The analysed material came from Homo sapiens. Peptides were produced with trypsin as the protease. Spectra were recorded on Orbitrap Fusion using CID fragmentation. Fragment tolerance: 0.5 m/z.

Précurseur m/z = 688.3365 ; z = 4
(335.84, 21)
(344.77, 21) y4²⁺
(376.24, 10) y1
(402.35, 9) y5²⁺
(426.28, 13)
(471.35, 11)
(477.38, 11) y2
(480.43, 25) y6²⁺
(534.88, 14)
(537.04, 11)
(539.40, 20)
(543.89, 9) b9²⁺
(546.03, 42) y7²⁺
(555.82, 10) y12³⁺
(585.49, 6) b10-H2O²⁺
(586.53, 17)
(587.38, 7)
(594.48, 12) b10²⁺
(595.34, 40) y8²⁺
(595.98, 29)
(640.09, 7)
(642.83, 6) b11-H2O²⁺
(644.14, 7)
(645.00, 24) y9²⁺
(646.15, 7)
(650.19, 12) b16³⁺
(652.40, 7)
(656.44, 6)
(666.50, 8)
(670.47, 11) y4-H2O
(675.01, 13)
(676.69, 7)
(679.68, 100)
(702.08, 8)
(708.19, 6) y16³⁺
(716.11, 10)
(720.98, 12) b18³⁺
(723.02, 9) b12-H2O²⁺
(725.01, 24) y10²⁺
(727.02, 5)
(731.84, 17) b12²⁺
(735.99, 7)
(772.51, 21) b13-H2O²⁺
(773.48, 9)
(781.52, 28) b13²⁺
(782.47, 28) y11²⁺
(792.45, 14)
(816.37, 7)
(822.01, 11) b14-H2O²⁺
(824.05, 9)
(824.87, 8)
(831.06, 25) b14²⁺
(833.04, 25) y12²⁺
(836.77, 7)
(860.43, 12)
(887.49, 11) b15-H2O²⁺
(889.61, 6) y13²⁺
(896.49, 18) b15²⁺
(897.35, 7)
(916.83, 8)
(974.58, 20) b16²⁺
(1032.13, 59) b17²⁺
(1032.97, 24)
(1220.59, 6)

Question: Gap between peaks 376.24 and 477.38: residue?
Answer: The peaks are 101.14 apart, matching threonine (T) with residue mass 101.05.

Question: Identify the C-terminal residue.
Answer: Lysine, i.e. K.

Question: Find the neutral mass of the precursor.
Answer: Neutral mass = 4 × (m/z − 1.00728) = 2749.317 Da.

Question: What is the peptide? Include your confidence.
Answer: SHFEQWGTLTDC(cam)VVMRDPNTK(tmt) (confidence 0.99)

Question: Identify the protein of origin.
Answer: Heterogeneous nuclear ribonucleoprotein A1 (HNRNPA1, P09651), residues 32 to 52; it is shared, with other genes numbering 2.

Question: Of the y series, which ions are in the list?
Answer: y1, y2, y4, y5, y6, y7, y8, y9, y10, y11, y12, y13 and y16.